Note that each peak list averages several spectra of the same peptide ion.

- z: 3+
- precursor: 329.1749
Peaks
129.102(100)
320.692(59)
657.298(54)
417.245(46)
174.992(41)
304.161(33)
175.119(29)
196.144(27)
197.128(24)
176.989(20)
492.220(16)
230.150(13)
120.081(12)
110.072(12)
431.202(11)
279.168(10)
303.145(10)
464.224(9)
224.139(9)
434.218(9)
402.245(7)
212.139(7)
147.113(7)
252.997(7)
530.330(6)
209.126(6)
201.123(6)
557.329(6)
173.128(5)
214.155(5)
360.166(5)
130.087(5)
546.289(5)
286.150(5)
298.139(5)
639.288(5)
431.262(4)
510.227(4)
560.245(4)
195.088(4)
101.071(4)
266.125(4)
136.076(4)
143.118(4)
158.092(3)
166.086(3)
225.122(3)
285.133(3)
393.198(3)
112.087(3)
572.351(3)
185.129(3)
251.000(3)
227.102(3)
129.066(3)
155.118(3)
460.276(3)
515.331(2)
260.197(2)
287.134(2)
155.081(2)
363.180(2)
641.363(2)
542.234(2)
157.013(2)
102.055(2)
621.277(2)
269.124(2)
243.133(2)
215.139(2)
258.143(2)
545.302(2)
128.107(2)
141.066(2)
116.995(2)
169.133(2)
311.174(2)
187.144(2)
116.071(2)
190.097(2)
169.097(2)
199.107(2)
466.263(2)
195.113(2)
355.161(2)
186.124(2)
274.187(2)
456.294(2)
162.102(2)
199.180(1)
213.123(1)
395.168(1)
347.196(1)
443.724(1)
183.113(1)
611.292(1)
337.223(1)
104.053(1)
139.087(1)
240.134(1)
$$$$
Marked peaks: 102.055 (Imm-E); 110.072 (Imm-H); 120.081 (Imm-F); 166.086 (y1); 173.128 (a2); 183.113 (b2-H2O); 201.123 (b2); 285.133 (y2-H2O); 303.145 (y2); 360.166 (y3); 393.198 (y7++); 431.202 (y4); 443.724 (y8++); 542.234 (y5-H2O); 560.245 (y5); 639.288 (y6-H2O); 657.298 (y6)
Best candidate: VTKPEAGHF [high, 99%]
Modifications: none | Calculated mass: 984.5029 Da | Intensity explained: 18% | Backbone bonds with an ion: 8 of 8 | Protein match: Large ribosomal subunit protein uL3 (rplC, P60438) | Residues: 60-68 | Order not fixed by the main ion series: none

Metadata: The sample originates from Escherichia coli. Fragmentation was carried out by HCD.